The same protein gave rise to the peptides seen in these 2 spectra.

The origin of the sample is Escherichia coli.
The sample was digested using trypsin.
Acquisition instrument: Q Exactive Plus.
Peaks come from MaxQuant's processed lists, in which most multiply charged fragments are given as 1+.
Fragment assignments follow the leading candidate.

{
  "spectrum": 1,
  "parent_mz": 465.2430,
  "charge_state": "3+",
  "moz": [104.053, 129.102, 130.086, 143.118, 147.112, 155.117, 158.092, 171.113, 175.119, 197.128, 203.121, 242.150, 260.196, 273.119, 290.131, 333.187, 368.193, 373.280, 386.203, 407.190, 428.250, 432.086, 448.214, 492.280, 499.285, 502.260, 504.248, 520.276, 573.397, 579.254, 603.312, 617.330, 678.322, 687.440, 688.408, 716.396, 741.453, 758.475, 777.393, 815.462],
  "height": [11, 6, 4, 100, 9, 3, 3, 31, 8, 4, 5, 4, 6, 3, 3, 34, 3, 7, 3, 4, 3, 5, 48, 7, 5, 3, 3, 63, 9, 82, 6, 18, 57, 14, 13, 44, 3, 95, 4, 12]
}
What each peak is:
  104.053 imm. M
  158.092 y1-NH3
  175.119 y1
  197.128 int. PV
  290.131 y5(2+)
  333.187 y3
  368.193 y10(3+)
  407.190 b3
  448.214 y4
  492.280 a4
  502.260 b4-H2O
  520.276 b4
  579.254 y5
  617.330 b5
  678.322 y6
  716.396 b6
  777.393 y7
  815.462 b7
Leading candidate: KYDIPVVMDSAR, 99%

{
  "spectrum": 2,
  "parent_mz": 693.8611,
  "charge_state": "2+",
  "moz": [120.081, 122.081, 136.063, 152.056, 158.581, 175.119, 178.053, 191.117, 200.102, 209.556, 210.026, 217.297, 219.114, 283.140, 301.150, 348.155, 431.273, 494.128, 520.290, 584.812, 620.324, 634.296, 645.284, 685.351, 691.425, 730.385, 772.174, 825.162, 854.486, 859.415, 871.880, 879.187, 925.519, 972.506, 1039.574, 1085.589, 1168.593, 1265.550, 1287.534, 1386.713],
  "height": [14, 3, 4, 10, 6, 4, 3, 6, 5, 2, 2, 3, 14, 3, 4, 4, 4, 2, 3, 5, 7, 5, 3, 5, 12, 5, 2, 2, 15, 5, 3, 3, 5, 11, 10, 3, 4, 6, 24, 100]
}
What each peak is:
  120.081 imm. F
  175.119 y1
  191.117 a2
  219.114 b2
  348.155 b3
  431.273 y3
  520.290 y8(2+)
  584.812 y9(2+)
  620.324 y10(2+)
  685.351 precursor-NH3(2+)
  691.425 y5
  854.486 y6
  925.519 y7
  1039.574 y8
  1168.593 y9
  1386.713 precursor
Leading candidate: FAENAYFIKQR, 99%

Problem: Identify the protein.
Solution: Tryptophanase (tnaA, Q8XB34).

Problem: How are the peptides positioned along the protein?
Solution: KYDIPVVMDSAR (219-230), FAENAYFIKQR (231-241).

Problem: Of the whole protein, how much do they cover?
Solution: Out of 471 residues, 23; that is 5%.